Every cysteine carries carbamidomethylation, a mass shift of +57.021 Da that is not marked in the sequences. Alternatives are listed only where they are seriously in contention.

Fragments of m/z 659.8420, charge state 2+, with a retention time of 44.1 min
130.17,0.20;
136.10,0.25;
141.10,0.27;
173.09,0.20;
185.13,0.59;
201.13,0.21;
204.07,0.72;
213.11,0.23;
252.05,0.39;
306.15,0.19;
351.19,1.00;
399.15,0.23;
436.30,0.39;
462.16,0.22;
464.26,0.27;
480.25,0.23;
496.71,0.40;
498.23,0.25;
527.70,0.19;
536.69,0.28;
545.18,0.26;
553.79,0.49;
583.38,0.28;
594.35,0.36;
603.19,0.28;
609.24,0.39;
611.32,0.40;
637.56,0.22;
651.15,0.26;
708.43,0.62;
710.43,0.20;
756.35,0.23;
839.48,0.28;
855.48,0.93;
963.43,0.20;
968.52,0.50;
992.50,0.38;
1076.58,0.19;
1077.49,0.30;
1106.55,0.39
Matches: no reliable match
Measured neutral mass: 1317.669 Da

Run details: The sample originates from Homo sapiens. Digested with trypsin. Spectra were acquired by HCD fragmentation; the instrument was Orbitrap Ascend. Fragment m/z values are accurate only to about 0.5.